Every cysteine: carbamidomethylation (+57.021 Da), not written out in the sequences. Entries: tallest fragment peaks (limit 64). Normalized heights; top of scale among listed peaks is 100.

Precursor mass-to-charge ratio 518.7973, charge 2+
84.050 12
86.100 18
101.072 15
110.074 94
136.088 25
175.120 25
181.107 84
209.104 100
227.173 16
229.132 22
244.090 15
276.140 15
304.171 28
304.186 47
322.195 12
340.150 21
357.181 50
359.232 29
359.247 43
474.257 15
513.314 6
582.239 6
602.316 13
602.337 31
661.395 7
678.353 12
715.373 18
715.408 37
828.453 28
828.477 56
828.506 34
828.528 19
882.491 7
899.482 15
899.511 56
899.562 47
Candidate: HALLQDIAR (favoured, 65%) or HAILQDIAR (outside chance, 30%)
I/L variants: identical fragment masses.
Measured neutral mass: 1035.580 Da
Fragment matches under the best match:
101.072,immonium Q
110.074,immonium H
175.120,y1
181.107,a2
209.104,b2
229.132,y2-NH3
304.171,b3-H2O
357.181,internal-LQD
359.247,y3
602.316,y5
678.353,b6
715.408,y6
828.506,y7
882.491,y8-NH3

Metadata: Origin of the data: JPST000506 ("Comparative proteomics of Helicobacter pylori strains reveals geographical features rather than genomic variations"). Sample conditions: organism: Helicobacter pylori. Proteins were subjected to digestion with trypsin.